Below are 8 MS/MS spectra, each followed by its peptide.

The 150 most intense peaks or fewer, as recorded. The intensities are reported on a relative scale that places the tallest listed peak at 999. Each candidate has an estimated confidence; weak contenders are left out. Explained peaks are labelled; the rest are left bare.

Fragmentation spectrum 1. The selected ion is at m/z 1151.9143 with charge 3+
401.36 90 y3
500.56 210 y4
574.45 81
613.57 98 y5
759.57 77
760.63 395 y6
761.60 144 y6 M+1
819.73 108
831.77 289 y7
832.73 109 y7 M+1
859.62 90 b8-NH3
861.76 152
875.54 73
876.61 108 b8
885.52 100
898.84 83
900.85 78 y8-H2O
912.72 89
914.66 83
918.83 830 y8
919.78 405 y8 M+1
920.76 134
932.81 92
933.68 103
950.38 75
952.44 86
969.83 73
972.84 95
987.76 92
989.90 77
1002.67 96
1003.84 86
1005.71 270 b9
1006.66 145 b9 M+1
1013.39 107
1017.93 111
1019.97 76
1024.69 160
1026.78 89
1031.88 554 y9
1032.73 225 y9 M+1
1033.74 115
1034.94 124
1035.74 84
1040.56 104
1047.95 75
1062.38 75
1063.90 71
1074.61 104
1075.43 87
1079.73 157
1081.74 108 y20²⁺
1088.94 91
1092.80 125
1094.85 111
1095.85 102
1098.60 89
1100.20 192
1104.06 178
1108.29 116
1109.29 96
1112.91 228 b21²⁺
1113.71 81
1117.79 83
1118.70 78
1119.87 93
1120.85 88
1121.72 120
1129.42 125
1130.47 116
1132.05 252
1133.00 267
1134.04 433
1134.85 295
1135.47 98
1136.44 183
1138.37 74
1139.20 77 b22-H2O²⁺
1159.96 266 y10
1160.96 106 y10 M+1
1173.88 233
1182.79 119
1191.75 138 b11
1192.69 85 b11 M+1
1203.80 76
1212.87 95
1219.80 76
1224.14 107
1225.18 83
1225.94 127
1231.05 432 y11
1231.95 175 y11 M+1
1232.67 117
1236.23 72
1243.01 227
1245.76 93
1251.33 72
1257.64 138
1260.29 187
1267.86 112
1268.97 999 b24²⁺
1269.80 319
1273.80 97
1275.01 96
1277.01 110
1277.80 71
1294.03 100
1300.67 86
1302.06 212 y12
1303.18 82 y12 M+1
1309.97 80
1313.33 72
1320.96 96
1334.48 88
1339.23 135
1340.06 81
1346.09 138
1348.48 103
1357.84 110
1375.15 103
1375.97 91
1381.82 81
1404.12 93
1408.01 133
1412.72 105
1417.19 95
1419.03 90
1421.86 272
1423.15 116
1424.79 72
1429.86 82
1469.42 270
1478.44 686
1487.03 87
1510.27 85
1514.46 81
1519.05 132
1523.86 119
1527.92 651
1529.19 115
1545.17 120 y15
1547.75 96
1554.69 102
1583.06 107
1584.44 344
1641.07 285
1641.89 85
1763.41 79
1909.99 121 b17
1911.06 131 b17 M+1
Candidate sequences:
* TDLTSEQTESVTDM(ox)LLEGADAAQISAFLVLLR | 99%
Chemical formula: C148H245N37O55S

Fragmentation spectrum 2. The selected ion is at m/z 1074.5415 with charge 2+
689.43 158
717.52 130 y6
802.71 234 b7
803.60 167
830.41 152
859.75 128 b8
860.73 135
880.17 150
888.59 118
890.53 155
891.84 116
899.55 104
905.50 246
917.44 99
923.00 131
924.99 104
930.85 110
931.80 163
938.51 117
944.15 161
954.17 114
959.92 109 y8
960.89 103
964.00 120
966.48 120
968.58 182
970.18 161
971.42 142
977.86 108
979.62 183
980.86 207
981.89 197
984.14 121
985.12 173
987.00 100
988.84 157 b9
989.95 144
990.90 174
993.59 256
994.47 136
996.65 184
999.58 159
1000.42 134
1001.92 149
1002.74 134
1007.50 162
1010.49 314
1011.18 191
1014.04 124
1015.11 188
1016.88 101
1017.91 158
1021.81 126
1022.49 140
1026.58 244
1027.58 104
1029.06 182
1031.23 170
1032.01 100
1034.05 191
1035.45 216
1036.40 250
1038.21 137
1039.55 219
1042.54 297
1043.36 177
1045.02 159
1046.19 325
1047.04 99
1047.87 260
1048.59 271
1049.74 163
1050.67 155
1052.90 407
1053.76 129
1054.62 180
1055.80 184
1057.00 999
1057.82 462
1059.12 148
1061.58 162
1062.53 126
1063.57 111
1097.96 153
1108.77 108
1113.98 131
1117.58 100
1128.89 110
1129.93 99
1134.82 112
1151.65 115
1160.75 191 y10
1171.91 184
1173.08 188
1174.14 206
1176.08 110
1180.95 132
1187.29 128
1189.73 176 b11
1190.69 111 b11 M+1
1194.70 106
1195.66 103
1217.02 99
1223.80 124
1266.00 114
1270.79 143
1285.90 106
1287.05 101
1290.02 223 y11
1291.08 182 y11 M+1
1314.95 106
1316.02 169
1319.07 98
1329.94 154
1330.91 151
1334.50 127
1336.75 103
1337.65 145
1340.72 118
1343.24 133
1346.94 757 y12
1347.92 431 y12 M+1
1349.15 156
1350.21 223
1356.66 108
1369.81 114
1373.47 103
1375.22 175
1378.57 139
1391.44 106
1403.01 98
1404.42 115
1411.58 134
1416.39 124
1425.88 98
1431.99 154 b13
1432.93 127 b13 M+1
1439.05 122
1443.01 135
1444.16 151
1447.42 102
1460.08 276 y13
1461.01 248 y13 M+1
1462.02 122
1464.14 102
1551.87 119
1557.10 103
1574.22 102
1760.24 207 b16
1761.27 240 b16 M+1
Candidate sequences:
* DFVDVLLGENSELNDVEIK | 99%
Chemical formula: C94H150N22O35

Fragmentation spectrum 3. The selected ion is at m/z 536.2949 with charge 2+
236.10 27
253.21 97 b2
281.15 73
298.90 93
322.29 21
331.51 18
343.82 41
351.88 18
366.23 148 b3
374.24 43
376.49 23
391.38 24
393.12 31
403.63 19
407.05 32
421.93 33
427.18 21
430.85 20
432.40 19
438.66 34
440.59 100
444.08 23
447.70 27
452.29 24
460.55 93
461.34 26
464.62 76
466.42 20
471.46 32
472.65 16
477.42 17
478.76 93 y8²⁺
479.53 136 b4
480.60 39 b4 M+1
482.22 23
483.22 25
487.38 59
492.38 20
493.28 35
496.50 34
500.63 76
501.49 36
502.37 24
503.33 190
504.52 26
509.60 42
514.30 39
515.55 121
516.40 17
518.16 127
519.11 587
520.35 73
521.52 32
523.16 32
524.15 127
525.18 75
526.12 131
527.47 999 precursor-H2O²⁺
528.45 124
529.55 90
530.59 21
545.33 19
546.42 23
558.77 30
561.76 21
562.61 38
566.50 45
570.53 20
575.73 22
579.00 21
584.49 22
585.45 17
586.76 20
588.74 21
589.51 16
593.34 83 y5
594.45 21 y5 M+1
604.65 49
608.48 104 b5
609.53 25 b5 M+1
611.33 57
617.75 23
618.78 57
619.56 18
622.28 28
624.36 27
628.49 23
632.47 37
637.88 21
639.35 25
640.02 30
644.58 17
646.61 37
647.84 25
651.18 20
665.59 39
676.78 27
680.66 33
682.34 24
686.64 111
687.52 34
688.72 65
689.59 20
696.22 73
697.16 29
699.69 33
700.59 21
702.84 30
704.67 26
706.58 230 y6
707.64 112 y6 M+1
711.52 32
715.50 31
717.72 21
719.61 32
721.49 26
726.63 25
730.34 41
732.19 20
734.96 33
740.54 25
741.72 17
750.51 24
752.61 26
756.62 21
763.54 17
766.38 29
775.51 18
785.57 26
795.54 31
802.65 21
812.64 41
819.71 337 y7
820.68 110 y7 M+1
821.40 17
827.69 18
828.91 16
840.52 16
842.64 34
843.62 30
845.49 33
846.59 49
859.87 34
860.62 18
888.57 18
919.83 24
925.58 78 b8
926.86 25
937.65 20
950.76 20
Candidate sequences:
* DHLLEGFLK | 99%
Chemical formula: C50H78N12O14

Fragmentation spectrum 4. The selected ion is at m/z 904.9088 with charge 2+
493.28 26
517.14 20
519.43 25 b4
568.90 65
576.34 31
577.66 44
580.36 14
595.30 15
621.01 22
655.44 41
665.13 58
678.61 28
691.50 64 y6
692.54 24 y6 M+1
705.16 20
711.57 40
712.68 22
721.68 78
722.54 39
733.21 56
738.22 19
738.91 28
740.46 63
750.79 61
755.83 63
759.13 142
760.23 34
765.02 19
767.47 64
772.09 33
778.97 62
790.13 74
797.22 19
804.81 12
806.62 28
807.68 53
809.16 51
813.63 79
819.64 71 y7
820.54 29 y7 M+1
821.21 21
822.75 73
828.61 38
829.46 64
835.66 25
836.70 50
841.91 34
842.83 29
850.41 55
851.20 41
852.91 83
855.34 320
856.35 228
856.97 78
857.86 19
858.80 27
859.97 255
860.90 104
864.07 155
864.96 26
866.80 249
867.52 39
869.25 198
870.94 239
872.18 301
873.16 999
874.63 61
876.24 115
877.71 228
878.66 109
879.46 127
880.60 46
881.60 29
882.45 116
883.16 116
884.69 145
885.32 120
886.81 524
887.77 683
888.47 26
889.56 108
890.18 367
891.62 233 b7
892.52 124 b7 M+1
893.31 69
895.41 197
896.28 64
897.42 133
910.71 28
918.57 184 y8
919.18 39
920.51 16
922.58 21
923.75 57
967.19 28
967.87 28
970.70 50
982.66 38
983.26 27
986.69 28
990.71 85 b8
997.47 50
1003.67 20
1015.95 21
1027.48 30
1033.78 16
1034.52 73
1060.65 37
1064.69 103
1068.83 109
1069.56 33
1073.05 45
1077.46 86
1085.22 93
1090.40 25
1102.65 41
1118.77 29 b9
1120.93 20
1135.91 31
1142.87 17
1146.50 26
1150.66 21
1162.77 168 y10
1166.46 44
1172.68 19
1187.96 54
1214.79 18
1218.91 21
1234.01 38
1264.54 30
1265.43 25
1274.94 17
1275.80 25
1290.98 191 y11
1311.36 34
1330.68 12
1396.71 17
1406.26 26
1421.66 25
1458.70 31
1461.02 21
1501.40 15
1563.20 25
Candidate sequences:
* M(ox)QQDKEDVQNEVSSR | 95%
Chemical formula: C70H117N23O31S

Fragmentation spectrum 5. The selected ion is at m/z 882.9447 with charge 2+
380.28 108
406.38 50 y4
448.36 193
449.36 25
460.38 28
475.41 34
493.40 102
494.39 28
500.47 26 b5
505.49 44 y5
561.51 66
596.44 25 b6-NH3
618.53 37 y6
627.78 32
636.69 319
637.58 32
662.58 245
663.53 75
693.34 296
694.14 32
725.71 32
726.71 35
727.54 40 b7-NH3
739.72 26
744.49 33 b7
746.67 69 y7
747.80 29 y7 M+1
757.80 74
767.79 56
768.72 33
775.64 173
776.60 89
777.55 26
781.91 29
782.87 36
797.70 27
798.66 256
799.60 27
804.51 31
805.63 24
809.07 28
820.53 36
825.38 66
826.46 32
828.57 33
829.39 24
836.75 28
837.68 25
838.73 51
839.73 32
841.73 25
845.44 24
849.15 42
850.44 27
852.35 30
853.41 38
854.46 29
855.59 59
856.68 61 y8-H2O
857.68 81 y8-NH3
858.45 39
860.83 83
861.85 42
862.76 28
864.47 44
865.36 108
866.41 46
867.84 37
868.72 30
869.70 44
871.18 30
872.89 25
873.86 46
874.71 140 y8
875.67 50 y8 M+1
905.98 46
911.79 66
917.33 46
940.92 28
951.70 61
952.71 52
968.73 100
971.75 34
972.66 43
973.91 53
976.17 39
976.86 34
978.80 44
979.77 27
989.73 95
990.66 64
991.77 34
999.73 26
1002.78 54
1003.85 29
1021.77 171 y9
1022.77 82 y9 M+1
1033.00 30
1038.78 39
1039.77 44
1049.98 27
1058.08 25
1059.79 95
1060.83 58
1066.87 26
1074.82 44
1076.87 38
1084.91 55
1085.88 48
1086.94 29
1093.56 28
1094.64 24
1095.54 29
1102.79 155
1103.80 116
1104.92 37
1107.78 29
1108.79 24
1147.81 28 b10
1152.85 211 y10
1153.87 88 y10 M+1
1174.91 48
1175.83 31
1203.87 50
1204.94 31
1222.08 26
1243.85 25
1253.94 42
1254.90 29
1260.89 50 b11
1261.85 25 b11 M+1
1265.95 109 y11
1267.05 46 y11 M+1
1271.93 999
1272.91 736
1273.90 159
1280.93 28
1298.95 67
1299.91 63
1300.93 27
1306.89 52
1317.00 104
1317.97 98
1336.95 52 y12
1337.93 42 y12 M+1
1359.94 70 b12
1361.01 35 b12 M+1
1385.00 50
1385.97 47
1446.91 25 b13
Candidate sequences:
* AENNALMFQQIVSGSR | 90%
* SYELPDGQVITIGSER as its M+1 isotope | 5%
More than one sequence is compatible with the scan.
Chemical formula: C74H121N23O25S | Protein's organism: Selaginella moellendorffii

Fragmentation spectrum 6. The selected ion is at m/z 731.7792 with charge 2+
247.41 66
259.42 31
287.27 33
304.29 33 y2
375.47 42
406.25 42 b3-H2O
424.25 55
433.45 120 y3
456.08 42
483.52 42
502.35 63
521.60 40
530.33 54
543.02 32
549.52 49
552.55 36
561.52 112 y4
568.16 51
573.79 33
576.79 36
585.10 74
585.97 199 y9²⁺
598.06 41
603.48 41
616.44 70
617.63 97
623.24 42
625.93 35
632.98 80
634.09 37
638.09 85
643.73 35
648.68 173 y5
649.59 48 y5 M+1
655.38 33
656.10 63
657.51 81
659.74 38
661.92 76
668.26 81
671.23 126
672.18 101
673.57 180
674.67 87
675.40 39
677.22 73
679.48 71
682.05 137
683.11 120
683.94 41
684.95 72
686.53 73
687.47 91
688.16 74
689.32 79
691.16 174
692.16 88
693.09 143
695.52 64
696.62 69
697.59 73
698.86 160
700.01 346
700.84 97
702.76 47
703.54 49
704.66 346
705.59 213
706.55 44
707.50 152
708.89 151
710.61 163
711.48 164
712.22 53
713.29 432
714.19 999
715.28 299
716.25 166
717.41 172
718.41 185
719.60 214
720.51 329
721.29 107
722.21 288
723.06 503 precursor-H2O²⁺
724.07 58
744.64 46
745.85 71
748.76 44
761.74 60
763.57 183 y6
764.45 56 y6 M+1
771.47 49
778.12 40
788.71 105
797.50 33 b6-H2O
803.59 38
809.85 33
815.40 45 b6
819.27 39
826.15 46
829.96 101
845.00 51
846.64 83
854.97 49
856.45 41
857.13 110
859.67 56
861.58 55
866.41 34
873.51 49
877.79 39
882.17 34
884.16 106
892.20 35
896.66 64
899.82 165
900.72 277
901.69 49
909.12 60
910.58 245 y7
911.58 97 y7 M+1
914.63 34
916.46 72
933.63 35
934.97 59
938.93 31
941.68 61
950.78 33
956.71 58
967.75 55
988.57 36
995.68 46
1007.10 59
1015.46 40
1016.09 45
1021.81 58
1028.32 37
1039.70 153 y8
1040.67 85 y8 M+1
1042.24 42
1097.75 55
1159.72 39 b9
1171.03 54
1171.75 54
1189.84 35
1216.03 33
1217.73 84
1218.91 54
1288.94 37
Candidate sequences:
* EYMEM(ox)DSQEER | 90%
Chemical formula: C57H87N15O26S2

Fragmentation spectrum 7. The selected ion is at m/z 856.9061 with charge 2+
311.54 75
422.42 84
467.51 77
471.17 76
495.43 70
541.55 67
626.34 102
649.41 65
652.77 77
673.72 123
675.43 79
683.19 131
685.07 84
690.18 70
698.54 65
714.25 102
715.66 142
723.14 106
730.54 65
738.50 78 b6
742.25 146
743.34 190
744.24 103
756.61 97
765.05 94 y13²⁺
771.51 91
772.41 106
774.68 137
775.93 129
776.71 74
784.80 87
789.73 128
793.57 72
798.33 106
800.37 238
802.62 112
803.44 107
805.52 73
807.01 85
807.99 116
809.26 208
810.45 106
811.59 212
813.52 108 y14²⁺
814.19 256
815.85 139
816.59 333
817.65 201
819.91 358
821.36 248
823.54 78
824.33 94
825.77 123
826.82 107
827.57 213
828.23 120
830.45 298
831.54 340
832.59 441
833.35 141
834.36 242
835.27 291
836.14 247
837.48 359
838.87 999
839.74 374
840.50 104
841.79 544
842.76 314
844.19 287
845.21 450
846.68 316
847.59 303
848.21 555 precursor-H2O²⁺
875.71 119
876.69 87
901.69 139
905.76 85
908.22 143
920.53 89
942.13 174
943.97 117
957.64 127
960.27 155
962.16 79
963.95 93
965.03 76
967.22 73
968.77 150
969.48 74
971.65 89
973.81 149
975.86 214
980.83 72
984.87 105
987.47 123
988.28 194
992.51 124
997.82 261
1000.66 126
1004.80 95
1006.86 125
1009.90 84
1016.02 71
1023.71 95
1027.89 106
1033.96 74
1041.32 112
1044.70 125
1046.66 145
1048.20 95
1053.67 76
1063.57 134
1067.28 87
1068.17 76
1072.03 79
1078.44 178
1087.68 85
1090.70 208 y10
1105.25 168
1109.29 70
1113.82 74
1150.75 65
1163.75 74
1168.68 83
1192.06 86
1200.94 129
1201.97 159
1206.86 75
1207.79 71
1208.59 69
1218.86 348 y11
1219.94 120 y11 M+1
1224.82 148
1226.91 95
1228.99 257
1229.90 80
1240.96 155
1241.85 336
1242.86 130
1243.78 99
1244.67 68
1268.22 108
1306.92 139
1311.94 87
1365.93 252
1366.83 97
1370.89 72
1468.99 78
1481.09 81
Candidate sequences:
* SPYFQDSDEVTLSPK | 90%
Chemical formula: C76H113N17O28 | Protein's organism: Selaginella moellendorffii

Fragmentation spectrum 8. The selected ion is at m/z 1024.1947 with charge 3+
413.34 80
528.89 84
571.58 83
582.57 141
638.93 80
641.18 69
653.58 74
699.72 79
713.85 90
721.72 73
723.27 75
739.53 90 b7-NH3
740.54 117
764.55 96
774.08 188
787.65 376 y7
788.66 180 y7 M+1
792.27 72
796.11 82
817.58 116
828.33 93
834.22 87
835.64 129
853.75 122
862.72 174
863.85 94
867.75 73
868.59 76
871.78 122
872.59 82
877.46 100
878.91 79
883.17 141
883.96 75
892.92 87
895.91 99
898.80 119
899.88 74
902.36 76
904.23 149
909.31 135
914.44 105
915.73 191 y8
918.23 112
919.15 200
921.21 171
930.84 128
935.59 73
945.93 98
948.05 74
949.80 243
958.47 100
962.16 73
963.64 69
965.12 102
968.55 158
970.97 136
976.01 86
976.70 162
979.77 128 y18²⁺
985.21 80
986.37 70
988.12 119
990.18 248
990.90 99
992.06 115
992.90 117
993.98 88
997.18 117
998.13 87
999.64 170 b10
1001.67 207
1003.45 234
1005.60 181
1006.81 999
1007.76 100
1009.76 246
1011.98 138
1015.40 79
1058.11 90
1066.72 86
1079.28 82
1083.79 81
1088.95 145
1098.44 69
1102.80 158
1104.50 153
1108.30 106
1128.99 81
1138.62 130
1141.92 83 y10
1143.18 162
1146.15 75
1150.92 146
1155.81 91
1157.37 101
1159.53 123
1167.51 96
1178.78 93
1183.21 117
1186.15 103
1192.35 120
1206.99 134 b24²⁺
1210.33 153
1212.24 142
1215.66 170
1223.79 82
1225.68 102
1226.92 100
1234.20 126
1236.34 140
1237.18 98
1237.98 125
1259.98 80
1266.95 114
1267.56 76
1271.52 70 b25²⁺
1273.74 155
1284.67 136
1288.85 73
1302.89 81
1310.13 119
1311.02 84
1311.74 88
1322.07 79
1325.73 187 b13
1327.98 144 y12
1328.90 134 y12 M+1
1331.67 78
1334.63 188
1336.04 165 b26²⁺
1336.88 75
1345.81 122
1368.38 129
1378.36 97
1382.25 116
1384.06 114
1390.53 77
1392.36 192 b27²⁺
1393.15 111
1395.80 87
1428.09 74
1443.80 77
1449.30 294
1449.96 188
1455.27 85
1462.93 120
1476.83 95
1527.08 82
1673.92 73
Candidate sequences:
* AQQEEIGDGANLVVTFAGEILQGAEELIR | 90%
Chemical formula: C133H216N36O47

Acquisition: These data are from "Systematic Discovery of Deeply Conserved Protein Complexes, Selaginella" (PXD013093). The sample was prepared from Selaginella moellendorffii. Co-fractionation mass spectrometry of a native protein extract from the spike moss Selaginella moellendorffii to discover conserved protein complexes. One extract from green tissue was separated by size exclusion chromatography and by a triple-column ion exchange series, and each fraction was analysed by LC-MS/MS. Protease for the digest: trypsin. Measured on Orbitrap Fusion Lumos. MS2 resolution: low (0.5 m/z tolerance).